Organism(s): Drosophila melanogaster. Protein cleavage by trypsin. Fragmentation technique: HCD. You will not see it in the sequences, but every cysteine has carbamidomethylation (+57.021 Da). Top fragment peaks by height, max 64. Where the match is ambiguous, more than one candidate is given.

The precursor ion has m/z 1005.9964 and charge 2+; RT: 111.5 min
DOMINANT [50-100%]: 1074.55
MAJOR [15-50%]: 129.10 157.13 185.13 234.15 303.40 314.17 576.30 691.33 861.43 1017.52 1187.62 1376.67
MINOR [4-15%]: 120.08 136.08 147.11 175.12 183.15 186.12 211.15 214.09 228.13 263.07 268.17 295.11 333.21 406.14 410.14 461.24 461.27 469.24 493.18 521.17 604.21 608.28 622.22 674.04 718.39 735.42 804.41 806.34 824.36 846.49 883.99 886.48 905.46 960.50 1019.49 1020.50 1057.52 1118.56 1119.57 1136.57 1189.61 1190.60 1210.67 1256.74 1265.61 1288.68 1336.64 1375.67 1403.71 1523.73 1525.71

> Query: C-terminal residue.
It is lysine (K).

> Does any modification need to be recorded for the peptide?
Yes, it is modified: oxidation on M5.

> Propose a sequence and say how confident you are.
AIEFM[+15.9949]DTIGGVGIDNEVSK (0.99)

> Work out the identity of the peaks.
{"y11": 1074.55, "y8": 861.43, "b2": 185.13, "y10": 1017.52, "a2": 157.13, "y5": 576.30, "y12": 1187.62, "y2": 234.15, "y6": 691.33, "y1-H2O": 129.10, "b3": 314.17, "y14": 1403.71, "immonium F": 120.08, "y13": 1288.68, "y1": 147.11, "y3": 333.21, "internal-FM[+15.9949]D": 410.14, "b7-H2O": 806.34, "y9": 960.50, "b7": 824.36, "y7": 804.41, "internal-M[+15.9949]D": 263.07, "b4": 461.24, "internal-FM[+15.9949]": 295.11, "b5": 608.28, "internal-IGG": 228.13, "y11-NH3": 1057.52}

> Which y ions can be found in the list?
y1, y2, y3, y5, y6, y7, y8, y9, y10, y11, y12, y13 and y14.